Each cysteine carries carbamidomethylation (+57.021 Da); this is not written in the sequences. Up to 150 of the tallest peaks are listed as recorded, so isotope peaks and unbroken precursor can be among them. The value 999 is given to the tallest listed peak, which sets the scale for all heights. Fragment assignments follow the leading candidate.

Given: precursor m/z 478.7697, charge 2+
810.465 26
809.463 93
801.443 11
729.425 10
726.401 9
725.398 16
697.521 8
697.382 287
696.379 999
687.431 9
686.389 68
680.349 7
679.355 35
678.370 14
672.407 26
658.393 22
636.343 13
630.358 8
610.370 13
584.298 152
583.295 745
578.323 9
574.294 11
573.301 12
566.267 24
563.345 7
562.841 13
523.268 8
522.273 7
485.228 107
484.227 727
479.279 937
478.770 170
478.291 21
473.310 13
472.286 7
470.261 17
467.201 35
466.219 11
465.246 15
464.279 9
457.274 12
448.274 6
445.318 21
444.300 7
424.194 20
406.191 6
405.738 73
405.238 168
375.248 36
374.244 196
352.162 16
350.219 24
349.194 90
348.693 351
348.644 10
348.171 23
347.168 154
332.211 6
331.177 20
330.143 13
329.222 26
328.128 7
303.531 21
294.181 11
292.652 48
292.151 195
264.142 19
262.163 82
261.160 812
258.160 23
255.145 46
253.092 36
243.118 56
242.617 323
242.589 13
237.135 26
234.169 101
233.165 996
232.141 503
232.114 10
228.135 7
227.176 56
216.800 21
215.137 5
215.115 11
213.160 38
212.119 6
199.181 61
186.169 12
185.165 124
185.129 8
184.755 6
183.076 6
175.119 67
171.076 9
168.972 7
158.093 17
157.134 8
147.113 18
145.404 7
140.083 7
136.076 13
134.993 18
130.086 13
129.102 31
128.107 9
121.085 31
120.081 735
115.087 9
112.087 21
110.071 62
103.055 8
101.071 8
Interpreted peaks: 175.119 (y(1) +R); 232.141 (y(2) +G); 347.168 (y(3) +D); 484.227 (y(4) +H); 242.617 (y(4)++); 583.295 (y(5) +V); 292.151 (y(5)++); 696.379 (y(6) +L); 348.693 (y(6)++); 809.463 (y(7) +L); 405.238 (y(7)++); 261.160 (b(2) +FL); 374.244 (b(3) +L); 473.310 (b(4) +V); 610.370 (b(5) +H); 725.398 (b(6) +D); 158.093 (y(1)-NH3); 215.115 (y(2)-NH3); 330.143 (y(3)-NH3); 466.219 (y(4)-H2O); 467.201 (y(4)-NH3); 566.267 (y(5)-NH3); 678.370 (y(6)-H2O); 679.355 (y(6)-NH3); 233.165 (a(2)); 445.318 (a(4)); 470.261 (p-NH3++); 478.770 (p++); 185.165 (internal LV-CO); 199.181 (internal LL-CO); 213.160 (internal LV); 227.176 (internal LL); 237.135 (internal VH); 253.092 (internal HD); 350.219 (internal LVH); 352.162 (internal VHD); 465.246 (internal LVHD); 110.071 (immonium H); 112.087 (immonium R-NH3); 120.081 (immonium F); 121.085 (immonium F 13C); 186.169 (internal LV-CO 13C); 234.169 (a(2) 13C); 243.118 (y(4)++ 13C); 262.163 (b(2) 13C); 292.652 (y(5)++ 13C); 348.171 (y(3) 13C); 349.194 (y(6)++ 13C); 375.248 (b(3) 13C); 405.738 (y(7)++ 13C); 485.228 (y(4) 13C); 584.298 (y(5) 13C); 697.382 (y(6) 13C); 726.401 (b(6) 13C); 810.465 (y(7) 13C)
Best candidate: FLLVHDGR
Est. probability: 0.99
Other possibilities: none
Molecular formula: C44H69N13O11 | Error: +0.9 ppm | Share of listed intensity explained: 84% | Bond coverage: 7 of 7 | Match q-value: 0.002 | Source protein: Tail sheath protein (DFP98_1047, A0A3D9KGM3) | Position in protein: 356-363 | Neutral mass: 955.525 Da

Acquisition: Origin (species): Cohnella sp. Culture supernatants in LDS buffer, short NuPAGE run, in-gel trypsin digestion; nanoLC C18 110 min gradient on Q Exactive HF-X, positive DDA HCD; MaxQuant LFQ. Sample details: strain: 56 VKM B-36720; genome: JAZDQE000000000; material: culture supernatant (secretome); extract: in-gel tryptic digest. Proteins were cut into peptides with trypsin. How were the ions fragmented? By HCD.